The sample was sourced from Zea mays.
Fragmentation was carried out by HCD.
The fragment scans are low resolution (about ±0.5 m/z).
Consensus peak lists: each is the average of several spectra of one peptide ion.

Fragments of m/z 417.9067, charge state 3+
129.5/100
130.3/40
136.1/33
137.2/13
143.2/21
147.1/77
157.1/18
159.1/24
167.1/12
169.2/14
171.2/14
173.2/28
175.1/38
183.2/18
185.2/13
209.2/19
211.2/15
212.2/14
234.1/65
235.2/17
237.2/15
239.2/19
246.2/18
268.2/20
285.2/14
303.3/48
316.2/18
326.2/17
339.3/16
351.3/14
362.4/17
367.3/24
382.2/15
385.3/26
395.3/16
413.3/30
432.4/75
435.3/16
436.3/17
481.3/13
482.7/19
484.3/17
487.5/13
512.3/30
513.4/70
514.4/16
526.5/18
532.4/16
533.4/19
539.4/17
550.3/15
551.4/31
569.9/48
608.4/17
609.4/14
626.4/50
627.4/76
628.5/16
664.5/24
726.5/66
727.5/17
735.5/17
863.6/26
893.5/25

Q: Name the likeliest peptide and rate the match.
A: {"ISSTHVNPLGVK": "99%"}

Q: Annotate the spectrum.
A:
ion	m/z
y1	147.1
y2	246.2
y3	303.3
y5	513.4
y6	627.4
y7	726.5
y8	863.6
y8++	432.4
y10++	526.5
y11++	569.9
y3-H2O	285.2
a2	173.2
y5 iso1	514.4
y6 iso1	628.5
y7 iso1	727.5

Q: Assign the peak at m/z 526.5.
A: For m/z 526.5, the assignment is y10++: the last 10 residues (STHVNPLGVK), charge 2+.